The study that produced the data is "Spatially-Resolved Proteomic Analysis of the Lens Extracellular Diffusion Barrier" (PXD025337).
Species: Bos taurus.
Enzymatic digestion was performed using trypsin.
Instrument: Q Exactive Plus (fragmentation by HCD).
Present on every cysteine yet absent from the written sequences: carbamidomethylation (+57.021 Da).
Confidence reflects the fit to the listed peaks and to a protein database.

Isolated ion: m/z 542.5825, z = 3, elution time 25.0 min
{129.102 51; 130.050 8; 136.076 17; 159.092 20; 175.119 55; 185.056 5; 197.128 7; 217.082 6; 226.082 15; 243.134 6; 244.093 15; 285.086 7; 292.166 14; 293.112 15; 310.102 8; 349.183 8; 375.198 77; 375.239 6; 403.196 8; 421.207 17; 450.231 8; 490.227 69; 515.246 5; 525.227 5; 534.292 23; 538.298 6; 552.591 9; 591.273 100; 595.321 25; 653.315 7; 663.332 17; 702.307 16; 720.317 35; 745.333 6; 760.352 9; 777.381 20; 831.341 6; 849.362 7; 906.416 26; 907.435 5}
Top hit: KYELENEETDAER (almost certain)
PTMs: none
Theoretical neutral mass: 1624.7217 Da
Intensity explained: 75%
Backbone bonds with an ion: 10 of 12
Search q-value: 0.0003
Stretches of unproven order: K1-Y2, A11-E12
Matched peaks: 136.076 [Y immonium]; 175.119 [y1]; 217.082 [int. TD]; 226.082 [int. EN-H2O]; 243.134 [int. EL]; 244.093 [int. EN]; 292.166 [b2]; 293.112 [int. YE]; 375.198 [y3]; 403.196 [b3-H2O]; 421.207 [b3]; 490.227 [y4]; 534.292 [b4]; 591.273 [y5]; 663.332 [b5]; 702.307 [y6-H2O]; 720.317 [y6]; 760.352 [b6-NH3]; 777.381 [b6]; 831.341 [y7-H2O]; 849.362 [y7]; 906.416 [b7]